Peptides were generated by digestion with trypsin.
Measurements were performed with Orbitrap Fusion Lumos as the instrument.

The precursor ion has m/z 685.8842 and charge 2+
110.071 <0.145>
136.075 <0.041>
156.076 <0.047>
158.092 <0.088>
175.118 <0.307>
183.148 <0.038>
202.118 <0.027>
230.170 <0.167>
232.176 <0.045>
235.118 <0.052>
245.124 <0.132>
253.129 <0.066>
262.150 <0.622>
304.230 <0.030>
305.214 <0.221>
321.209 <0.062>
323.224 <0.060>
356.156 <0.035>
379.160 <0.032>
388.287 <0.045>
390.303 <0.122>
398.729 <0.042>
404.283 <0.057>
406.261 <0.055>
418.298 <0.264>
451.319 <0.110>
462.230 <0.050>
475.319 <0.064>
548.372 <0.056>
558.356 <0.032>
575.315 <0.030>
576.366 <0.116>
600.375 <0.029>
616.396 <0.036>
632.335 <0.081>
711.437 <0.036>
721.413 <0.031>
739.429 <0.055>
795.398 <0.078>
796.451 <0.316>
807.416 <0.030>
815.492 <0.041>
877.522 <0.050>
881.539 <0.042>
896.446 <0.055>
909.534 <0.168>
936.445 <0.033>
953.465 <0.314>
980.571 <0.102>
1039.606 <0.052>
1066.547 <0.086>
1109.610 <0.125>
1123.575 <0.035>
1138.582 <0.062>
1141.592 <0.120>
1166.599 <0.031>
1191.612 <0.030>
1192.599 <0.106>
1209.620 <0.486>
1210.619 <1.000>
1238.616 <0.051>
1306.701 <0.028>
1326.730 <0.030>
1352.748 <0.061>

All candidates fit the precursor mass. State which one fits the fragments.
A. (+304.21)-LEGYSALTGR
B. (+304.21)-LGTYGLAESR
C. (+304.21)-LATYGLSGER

The answer is (+304.21)-LGTYGLAESR, option B. b and y ions matched: 3 for A, 16 for B and 3 for C.

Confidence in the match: 0.99
Marked peaks: 136.075 imm. Y, 158.092 y1-NH3, 175.118 y1, 245.124 y2-NH3, 262.150 y2, 305.214 whole tag, 379.160 int(GTYG), 390.303 a1, 418.298 b1, 462.230 y4, 475.319 b2, 548.372 a3, 558.356 b3-H2O, 575.315 y5, 576.366 b3, 632.335 y6, 711.437 a4, 721.413 b4-H2O, 739.429 b4, 795.398 y7, 796.451 b5, 881.539 a6, 896.446 y8, 909.534 b6, 936.445 y9-NH3, 953.465 y9, 980.571 b7, 1109.610 b8